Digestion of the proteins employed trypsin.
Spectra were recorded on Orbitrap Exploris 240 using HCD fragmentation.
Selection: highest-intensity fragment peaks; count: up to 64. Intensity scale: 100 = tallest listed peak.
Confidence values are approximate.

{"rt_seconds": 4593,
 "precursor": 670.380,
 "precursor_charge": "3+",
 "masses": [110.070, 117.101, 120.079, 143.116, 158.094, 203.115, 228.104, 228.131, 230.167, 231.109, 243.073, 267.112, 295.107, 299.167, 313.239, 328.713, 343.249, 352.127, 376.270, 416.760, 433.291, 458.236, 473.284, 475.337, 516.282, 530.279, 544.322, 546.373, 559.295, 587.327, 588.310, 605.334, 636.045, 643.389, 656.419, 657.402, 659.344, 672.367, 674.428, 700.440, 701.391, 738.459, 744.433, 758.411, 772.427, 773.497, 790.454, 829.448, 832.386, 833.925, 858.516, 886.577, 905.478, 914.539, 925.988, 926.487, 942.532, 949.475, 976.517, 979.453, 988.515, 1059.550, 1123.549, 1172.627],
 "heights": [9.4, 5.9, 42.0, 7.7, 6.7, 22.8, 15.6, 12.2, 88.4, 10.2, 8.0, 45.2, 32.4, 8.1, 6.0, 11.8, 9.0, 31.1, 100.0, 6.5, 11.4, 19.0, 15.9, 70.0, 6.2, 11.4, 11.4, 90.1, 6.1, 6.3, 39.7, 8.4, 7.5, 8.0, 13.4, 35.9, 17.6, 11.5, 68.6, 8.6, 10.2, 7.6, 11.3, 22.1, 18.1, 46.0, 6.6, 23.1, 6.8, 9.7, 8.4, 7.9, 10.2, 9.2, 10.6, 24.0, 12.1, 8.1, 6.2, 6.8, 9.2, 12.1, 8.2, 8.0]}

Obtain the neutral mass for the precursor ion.
(m/z − 1.00728) × 3 = 2008.118 Da.

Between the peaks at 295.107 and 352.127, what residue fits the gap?
The distance between the peaks is 57.020, which fits the residue mass of glycine (G), 57.021.

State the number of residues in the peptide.
Peptide length = 14 residues.

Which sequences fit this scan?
{"M[Oxidation]FGIDK[TMT6plex]DAIVQAVK[TMT6plex]": 0.99}

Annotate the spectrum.
  120.08 immonium F
  228.13 int VQ
  230.17 cleaved tag
  231.11 b2-CH4SO
  267.11 a2
  295.11 b2
  299.17 int VQA
  352.13 b3
  376.27 y1
  473.28 int DK[TMT6plex]
  475.34 y2
  544.32 int K[TMT6plex]DA
  546.37 y3
  588.31 int DK[TMT6plex]D
  643.39 int GIDK[TMT6plex]
  656.42 y4-H2O
  657.40 y4-NH3
  659.34 b10-H2O++
  674.43 y4
  701.39 int IDK[TMT6plex]D
  773.50 y5
  886.58 y6
  988.52 b7-CH4SO
  1059.55 b8-CH4SO
  1123.55 b8
  1172.63 b9-CH4SO

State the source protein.
Transketolase (Tkt, P40142), residues 604 to 617.